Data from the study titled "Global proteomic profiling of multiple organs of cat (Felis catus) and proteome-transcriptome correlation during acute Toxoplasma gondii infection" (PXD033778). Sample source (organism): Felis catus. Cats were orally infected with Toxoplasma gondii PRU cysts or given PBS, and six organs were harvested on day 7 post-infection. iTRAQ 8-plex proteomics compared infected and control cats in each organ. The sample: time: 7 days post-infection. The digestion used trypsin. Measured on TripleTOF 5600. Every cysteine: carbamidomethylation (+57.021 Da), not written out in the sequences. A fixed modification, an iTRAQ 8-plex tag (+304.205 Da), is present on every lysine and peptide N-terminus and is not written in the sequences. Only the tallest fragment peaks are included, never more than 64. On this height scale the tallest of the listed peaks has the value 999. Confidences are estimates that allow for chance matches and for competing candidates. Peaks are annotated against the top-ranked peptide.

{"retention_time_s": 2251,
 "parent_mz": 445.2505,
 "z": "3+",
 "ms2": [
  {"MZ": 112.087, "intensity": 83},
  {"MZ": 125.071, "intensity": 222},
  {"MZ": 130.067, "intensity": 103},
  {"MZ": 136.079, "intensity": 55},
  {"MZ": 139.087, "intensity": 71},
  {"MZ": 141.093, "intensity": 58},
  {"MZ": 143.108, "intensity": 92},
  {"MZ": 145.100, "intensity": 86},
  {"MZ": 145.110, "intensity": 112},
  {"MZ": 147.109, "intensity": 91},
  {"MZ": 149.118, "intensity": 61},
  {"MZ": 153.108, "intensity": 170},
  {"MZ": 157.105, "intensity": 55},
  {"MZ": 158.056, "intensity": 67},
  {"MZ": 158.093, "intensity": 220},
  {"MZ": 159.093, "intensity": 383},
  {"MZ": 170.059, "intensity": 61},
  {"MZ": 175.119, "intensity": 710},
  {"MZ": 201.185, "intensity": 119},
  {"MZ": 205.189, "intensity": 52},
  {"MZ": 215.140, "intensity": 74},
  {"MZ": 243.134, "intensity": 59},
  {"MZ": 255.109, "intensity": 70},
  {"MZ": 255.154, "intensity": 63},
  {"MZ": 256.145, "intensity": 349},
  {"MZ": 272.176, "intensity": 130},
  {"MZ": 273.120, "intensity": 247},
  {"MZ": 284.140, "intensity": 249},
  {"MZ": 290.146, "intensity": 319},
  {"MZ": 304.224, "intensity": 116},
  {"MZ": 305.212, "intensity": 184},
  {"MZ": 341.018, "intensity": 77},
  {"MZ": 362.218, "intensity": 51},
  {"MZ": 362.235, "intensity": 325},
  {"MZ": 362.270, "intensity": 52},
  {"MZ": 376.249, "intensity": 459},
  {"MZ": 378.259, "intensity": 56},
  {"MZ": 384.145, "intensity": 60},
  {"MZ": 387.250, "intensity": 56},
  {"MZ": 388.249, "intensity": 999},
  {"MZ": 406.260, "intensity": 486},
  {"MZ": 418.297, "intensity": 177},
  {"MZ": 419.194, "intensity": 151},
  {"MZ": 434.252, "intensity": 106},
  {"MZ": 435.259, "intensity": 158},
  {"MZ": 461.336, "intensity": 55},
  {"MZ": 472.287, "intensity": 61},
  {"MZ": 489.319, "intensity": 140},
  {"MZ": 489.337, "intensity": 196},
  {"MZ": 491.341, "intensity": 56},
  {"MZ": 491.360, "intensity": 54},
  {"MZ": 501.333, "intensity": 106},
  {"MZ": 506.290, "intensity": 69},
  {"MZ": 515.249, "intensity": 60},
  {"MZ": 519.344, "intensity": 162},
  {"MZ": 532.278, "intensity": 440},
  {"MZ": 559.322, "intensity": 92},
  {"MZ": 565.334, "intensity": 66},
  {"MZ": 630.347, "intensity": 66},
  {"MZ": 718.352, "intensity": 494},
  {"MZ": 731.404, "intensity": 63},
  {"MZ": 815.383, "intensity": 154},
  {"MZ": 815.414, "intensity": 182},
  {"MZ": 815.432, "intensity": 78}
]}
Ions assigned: 175.119 is y(1) +R, 290.146 is y(2) +D, 419.194 is y(3) +E, 532.278 is y(4) +L, 718.352 is y(5) +W, 815.414 is y(6) +P, 406.260 is b(1) +T, 519.344 is b(2) +I, 158.093 is y(1)-NH3, 273.120 is y(2)-NH3, 515.249 is y(4)-NH3, 501.333 is b(2)-H2O, 112.087 is immonium R-NH3, 159.093 is immonium W, 305.212 is tag ion
Putative peptide: TIPWLEDR
Certainty: almost certain, 99%
Calculated monoisotopic mass: 1332.7345 Da
Intensity explained: 40%
Protein: Actinin alpha 4 (ACTN4, A0ABI8AA22)
Location: 425-432
Order not fixed by the main ion series: none